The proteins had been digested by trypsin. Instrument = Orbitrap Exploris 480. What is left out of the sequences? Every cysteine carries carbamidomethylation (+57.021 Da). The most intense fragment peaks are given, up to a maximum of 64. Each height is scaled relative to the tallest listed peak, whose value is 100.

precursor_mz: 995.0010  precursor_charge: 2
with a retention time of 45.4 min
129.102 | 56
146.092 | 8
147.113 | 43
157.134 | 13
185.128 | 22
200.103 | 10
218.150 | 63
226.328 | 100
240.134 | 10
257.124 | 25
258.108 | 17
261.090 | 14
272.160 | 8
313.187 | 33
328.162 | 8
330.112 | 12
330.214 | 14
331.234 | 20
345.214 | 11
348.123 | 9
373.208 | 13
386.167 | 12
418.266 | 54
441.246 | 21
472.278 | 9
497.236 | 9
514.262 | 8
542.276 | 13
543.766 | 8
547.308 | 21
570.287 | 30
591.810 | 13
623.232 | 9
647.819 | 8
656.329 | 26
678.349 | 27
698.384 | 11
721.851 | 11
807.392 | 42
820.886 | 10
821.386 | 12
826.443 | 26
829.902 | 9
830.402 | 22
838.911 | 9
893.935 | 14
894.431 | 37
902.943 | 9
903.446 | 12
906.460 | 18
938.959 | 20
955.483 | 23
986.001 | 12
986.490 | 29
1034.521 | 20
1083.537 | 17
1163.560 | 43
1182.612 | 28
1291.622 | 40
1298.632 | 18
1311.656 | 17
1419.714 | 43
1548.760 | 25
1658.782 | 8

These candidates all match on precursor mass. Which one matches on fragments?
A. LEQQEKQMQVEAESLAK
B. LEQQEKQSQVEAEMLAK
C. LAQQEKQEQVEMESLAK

Option C, LAQQEKQEQVEMESLAK. b and y ions matched: 8 for A, 5 for B and 30 for C.

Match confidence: high
Peak annotations:
y1-H2O: 129.102
y1: 147.113
a2: 157.134
b2: 185.128
internal AQ: 200.103
y2: 218.150
internal QQ: 257.124
internal QE: 258.108
internal EM: 261.090
internal SLA: 272.160
b3: 313.187
internal AQQ: 328.162
internal MES-H2O: 330.112
y3: 331.234
internal MES: 348.123
internal QQE: 386.167
y4: 418.266
b4: 441.246
internal QQEK: 514.262
b9^2: 542.276
y5: 547.308
b5: 570.287
b10^2: 591.810
b11-NH3^2: 647.819
b11^2: 656.329
y6: 678.349
b6: 698.384
b12^2: 721.851
y7: 807.392
b14-H2O^2: 820.886
b14-H2O^2 isotope: 821.386
b7: 826.443
y14-NH3^2: 830.402
y14^2: 838.911
y15-H2O^2: 893.935
y15-NH3^2: 894.431
y15^2: 902.943
y15^2 isotope: 903.446
y8: 906.460
b8: 955.483
parent-H2O^2: 986.001
parent-NH3^2: 986.490
y9: 1034.521
b9: 1083.537
y10: 1163.560
b10: 1182.612
y11: 1291.622
b11: 1311.656
y12: 1419.714
y13: 1548.760
b14: 1658.782